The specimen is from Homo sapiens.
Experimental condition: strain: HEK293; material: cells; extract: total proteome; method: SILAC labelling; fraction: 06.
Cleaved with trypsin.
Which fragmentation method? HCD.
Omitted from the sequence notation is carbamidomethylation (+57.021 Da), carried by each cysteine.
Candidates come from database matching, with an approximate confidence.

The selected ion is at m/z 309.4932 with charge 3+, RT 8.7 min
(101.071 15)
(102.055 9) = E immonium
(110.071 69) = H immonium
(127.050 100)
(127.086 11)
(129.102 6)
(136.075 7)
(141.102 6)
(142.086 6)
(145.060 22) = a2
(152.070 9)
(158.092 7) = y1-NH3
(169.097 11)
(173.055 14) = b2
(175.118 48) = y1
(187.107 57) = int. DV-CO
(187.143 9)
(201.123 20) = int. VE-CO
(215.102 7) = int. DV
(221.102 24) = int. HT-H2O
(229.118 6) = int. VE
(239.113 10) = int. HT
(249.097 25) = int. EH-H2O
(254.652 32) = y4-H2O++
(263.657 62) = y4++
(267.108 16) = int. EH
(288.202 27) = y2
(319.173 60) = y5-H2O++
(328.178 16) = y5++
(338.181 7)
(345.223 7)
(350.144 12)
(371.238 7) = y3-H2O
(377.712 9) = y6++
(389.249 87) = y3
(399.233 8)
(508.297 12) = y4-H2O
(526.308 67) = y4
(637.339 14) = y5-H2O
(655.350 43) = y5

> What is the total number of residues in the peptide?
8 amino acid residues.

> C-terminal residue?
Arginine [R].

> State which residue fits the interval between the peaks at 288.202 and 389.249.
They sit 101.047 apart, and that matches threonine (T) (residue mass 101.048).

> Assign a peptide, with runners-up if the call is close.
#1 GDVEHTIR 0.99

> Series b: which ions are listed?
b2.

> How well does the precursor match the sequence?
Error -4.3 ppm vs. calculated m/z 309.4945.

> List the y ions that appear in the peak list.
y1, y2, y3, y4, y5 and y6.